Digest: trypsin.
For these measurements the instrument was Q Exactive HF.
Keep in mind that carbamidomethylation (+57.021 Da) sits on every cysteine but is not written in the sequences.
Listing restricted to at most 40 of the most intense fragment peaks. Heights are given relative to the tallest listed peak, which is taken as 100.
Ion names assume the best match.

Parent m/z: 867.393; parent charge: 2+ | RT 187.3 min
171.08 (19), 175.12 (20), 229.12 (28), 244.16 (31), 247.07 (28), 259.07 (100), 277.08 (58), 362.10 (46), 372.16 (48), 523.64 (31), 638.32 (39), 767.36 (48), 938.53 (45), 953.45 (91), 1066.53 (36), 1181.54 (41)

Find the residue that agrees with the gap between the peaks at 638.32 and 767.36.
The step is 129.04; glutamate (E) has residue mass 129.04 and matches it.

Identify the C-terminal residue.
Arginine (R).

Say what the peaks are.
y1 +R = 175.12; y6 = 638.32; y7 +E = 767.36; y8 +W = 953.45; y9 +L = 1066.53; y10 +D = 1181.54; b2 +EM[+15.9949] = 277.08; b2-H2O = 259.07; b3-H2O = 372.16; int(DL) = 229.12

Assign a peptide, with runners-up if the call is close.
EM[+15.9949]IYDLWEAATGYR
Probability correct: 99%

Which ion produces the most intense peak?
At m/z 259.07 the ion is b2-H2O, which denotes the first 2 residues (EM), charge 1+ after loss of water.

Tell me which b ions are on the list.
b2.